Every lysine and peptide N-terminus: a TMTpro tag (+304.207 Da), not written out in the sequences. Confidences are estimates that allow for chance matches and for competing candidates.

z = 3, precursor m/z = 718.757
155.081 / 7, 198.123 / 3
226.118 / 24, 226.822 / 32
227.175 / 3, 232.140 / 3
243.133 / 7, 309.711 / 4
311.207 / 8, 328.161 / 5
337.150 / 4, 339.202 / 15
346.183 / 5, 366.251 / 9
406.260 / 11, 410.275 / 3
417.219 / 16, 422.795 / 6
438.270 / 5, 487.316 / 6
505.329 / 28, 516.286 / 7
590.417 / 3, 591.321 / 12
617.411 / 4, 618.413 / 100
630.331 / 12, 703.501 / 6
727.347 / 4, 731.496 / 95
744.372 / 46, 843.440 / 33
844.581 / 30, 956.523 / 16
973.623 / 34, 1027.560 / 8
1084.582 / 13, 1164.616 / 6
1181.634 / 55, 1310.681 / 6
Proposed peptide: TVLILEPGALVNNVANGR
Confidence: high, 99%
Mods: only the fixed ones | Monoisotopic mass: 2153.2493 Da | Backbone bonds with an ion: 16 of 17 | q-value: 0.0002 | Protein: histidine kinase (cheA, Q6MHS1) | Neutral mass: 2153.249 Da | Residues whose order the peaks leave open: G17-R18
Peak assignments:
155.081 / 7 = int. PG, 198.123 / 3 = none
226.118 / 24 = int. PGA, 226.822 / 32 = none
227.175 / 3 = int. LI, 232.140 / 3 = y2
243.133 / 7 = int. LE, 309.711 / 4 = none
311.207 / 8 = none, 328.161 / 5 = int. VNN
337.150 / 4 = none, 339.202 / 15 = int. PGAL
346.183 / 5 = y3, 366.251 / 9 = none
406.260 / 11 = b1, 410.275 / 3 = none
417.219 / 16 = y4, 422.795 / 6 = none
438.270 / 5 = int. PGALV, 487.316 / 6 = b2-H2O
505.329 / 28 = b2, 516.286 / 7 = y5
590.417 / 3 = a3, 591.321 / 12 = y12^2
617.411 / 4 = none, 618.413 / 100 = b3
630.331 / 12 = y6, 703.501 / 6 = a4
727.347 / 4 = y7-NH3, 731.496 / 95 = b4
744.372 / 46 = y7, 843.440 / 33 = y8
844.581 / 30 = b5, 956.523 / 16 = y9
973.623 / 34 = b6, 1027.560 / 8 = y10
1084.582 / 13 = y11, 1164.616 / 6 = y12-NH3
1181.634 / 55 = y12, 1310.681 / 6 = y13

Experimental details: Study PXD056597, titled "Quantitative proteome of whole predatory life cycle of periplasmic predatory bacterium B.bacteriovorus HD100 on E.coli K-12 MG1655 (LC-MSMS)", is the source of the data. The sample was prepared from Bdellovibrio bacteriovorus HD100. The sample: strain: HD100 and K-12 MG1655; material: cell pellet; genotype: wild type; medium: Ca/HEPES buffer. Peptides were generated by digestion with trypsin. Spectra from Orbitrap Fusion Lumos.